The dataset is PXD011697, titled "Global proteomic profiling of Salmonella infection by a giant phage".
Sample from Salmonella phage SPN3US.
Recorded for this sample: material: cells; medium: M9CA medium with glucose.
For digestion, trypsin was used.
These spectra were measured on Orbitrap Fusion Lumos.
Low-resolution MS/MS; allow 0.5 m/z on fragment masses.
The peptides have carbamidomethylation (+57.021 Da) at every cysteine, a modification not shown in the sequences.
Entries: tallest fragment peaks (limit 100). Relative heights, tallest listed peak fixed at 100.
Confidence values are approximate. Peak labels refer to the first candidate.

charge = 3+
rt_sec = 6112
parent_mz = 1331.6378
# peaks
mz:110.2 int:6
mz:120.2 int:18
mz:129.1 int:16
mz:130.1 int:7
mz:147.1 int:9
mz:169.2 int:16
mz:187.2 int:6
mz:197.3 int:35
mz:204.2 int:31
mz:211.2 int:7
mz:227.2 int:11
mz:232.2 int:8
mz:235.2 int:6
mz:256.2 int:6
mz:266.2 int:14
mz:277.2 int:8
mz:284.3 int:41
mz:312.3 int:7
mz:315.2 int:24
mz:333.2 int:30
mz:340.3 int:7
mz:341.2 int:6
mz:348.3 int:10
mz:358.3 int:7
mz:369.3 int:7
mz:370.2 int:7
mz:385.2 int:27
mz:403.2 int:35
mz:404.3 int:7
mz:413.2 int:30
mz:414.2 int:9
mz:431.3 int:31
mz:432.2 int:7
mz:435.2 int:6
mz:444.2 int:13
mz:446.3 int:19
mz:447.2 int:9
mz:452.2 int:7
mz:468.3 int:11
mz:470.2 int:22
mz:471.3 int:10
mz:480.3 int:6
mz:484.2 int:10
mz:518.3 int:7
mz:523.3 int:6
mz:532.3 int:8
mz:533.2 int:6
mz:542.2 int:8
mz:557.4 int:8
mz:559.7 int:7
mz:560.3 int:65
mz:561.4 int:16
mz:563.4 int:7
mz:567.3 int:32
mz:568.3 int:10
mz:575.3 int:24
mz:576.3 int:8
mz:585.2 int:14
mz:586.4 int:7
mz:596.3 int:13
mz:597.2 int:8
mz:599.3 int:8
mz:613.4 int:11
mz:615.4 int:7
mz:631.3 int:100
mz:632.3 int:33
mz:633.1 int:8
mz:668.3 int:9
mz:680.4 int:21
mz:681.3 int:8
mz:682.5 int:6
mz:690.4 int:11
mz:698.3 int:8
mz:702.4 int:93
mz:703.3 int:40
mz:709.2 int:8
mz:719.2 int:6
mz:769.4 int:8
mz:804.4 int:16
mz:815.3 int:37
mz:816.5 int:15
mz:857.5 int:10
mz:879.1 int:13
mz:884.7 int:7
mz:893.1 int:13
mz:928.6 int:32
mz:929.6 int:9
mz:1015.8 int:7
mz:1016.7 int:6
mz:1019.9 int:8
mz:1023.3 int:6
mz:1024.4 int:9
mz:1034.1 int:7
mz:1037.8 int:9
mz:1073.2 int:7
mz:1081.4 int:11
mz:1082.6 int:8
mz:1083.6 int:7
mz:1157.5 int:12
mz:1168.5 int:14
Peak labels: 110.2 -> imm H, 120.2 -> imm F, 129.1 -> y1-H2O, 147.1 -> y1, 169.2 -> a2, 187.2 -> y2-NH3, 197.3 -> b2, 204.2 -> y2, 256.2 -> a3, 266.2 -> b3-H2O, 284.3 -> b3, 315.2 -> y3-H2O, 333.2 -> y3, 413.2 -> b4-H2O, 414.2 -> b4-H2O isotope, 431.3 -> b4, 432.2 -> b4 isotope, 446.3 -> y4, 484.2 -> y8 2+, 542.2 -> b5-H2O, 557.4 -> y5-H2O, 560.3 -> b5, 561.4 -> b5 isotope, 575.3 -> y5, 576.3 -> y5 isotope, 613.4 -> b6-H2O, 631.3 -> b6, 632.3 -> b6 isotope, 690.4 -> y6, 702.4 -> b7, 703.3 -> b7 isotope, 804.4 -> y7, 893.1 -> b16 2+, 928.6 -> b9 or b17 2+, 1024.4 -> y9, 1081.4 -> y10, 1082.6 -> y10 isotope, 1168.5 -> y11
Candidates:
1. [Delta:H(2)C(2)]-IGSFEAALLAYVDRDHAPLM[Oxidation]QEINQSGGYNDEIEGK | high
PTMs: an acetaldehyde adduct on the N-terminus and oxidation on M20
Calculated monoisotopic mass: 3991.8898 Da
Share of listed intensity explained: 58%
Bond coverage: 18 of 35
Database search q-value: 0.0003
Measured neutral mass: 3991.892 Da